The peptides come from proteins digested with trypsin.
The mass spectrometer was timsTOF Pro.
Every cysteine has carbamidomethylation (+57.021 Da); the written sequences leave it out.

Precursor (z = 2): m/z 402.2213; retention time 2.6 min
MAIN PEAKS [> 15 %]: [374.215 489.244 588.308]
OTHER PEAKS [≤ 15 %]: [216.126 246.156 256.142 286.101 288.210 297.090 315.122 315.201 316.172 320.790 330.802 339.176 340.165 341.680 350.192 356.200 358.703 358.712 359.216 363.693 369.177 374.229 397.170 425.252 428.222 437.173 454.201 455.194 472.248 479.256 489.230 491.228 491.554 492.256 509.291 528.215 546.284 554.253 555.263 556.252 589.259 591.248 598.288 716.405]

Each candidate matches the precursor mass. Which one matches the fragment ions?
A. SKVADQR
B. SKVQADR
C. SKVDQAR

Candidate C, SKVDQAR.

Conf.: 99%
What each peak is:
y2+ 246.156
y3+ 374.215
y4+ 489.244
y5+ 588.308
y6+ 716.405
y6++ 358.703
b3+ 315.201
y6-NH3++ 350.192